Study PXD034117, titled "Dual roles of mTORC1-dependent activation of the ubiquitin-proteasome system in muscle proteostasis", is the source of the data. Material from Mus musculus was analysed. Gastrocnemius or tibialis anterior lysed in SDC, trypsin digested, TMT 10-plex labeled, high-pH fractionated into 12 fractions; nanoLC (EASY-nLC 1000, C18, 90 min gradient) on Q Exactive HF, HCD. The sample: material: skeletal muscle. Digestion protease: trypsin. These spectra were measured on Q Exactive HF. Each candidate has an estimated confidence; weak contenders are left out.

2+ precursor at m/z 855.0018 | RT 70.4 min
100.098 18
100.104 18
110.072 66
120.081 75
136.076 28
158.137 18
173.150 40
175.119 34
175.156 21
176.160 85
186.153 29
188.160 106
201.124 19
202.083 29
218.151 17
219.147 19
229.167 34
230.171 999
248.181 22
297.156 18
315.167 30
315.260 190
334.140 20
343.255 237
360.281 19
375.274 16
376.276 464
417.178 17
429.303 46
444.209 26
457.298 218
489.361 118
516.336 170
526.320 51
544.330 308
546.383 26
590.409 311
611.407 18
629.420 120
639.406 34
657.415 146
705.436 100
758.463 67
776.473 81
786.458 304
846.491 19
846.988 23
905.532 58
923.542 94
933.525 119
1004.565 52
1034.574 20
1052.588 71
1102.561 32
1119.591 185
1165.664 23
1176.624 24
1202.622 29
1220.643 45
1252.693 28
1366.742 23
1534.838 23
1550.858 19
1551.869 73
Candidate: (+229.16)-LNSIEFADTIK(+229.16)
Posterior probability: 0.99
PTMs: a TMT 6/10/11-plex tag on the N-terminus and a TMT 6/10/11-plex tag on K11 | Formula: C72[13C]8H131N15[15N]2O23 | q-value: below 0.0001 | Source protein: Transferrin receptor protein 1 (Tfrc, Q62351) | Protein's organism: Mus musculus | Precursor neutral mass: 1707.989 Da
Fragment matches:
100.098 18 ?
100.104 18 ?
110.072 66 ?
120.081 75 imm(F)
136.076 28 ?
158.137 18 ?
173.150 40 ?
175.119 34 ?
175.156 21 ?
176.160 85 ?
186.153 29 ?
188.160 106 ?
201.124 19 internal-SI
202.083 29 internal-NS
218.151 17 ?
219.147 19 ?
229.167 34 ?
230.171 999 cleaved tag
248.181 22 ?
297.156 18 internal-NSI-H2O
315.167 30 internal-NSI
315.260 190 a1
334.140 20 internal-FAD
343.255 237 b1
360.281 19 ?
375.274 16 ?
376.276 464 y1
417.178 17 ?
429.303 46 a2
444.209 26 internal-NSIE
457.298 218 b2
489.361 118 y2
516.336 170 a3
526.320 51 b3-H2O
544.330 308 b3
546.383 26 ?
590.409 311 y3
611.407 18 ?
629.420 120 a4
639.406 34 b4-H2O
657.415 146 b4
705.436 100 y4
758.463 67 y5-H2O
776.473 81 y5
786.458 304 b5
846.491 19 prec-NH3++
846.988 23 prec-NH3++ 13C
905.532 58 y6-H2O
923.542 94 y6
933.525 119 b6
1004.565 52 b7
1034.574 20 y7-H2O
1052.588 71 y7
1102.561 32 b8-NH3
1119.591 185 b8
1165.664 23 y8
1176.624 24 ?
1202.622 29 b9-H2O
1220.643 45 b9
1252.693 28 y9
1366.742 23 y10
1534.838 23 ?
1550.858 19 ?
1551.869 73 ?